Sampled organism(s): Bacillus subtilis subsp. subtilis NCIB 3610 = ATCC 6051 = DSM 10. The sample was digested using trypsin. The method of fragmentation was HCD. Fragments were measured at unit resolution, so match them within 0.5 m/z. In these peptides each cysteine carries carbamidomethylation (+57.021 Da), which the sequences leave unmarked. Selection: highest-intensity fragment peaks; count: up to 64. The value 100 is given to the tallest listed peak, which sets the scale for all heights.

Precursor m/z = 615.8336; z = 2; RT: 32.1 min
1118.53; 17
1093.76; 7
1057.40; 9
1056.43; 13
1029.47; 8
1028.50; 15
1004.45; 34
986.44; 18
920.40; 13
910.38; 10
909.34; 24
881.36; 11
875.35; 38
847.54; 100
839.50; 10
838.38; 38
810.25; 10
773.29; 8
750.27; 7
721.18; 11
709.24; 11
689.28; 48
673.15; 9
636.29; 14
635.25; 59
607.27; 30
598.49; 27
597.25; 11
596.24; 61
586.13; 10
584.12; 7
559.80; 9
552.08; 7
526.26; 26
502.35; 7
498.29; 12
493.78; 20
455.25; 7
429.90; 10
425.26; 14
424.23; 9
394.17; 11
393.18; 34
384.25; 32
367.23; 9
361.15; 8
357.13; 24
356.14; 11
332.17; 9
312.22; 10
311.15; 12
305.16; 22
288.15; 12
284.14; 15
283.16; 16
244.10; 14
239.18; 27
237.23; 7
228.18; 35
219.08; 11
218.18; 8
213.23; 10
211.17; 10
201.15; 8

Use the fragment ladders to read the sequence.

In neutral form, the 2+ precursor at m/z 615.8336 has a mass of 1229.653 Da.

We read the y series from the C-terminus, starting from water plus a proton (19.018):
y ion 393.18: +374.16 = a gap, left open
y ion 635.25: +242.07 = a gap consistent with E + L/I, or K/Q + N
y ion 750.27: +115.02 = D
y ion 847.54: +97.27 = P
Step from the last y ion to MH+: 383.12 = a gap, left open

b series, reading in from the N-terminus, initial value a proton (1.007):
b ion 228.18: +227.17 = a gap consistent with A + R, or K/Q + V, or L/I + N
b ion 384.25: +156.07 = R
b ion 596.24: +211.99 = a gap consistent with D + P, or L/I + V
b ion 709.24: +113.00 = L/I
b ion 838.38: +129.14 = E
b ion 909.34: +70.96 = A
b ion 1056.43: +147.09 = F
From the last b ion to the whole peptide (MH+, less water): 156.22 = R

Combined: [227.17 Da]RPDLEAFR. These steps give only the mass of each gap. I and L are not distinguished.

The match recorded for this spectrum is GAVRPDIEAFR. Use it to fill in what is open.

227.17 = GAV (calculated 227.127)
Whole peptide: calculated 1229.652 Da, measured 1229.653.

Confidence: firm, 99%
Assignments: 228.18 -> b3; 305.16 -> y2-17; 356.14 -> a4; 367.23 -> b4-17; 384.25 -> b4; 393.18 -> y3; 394.17 -> y3+i; 424.23 -> y7(2+); 455.25 -> b9(2+); 502.35 -> y8(2+); 552.08 -> y9(2+); 596.24 -> b6; 597.25 -> b6+i; 635.25 -> y5; 636.29 -> y5+i; 709.24 -> b7; 750.27 -> y6; 838.38 -> b8; 839.50 -> b8+i; 847.54 -> y7; 909.34 -> b9; 910.38 -> b9+i; 986.44 -> y8-17; 1056.43 -> b10; 1057.40 -> b10+i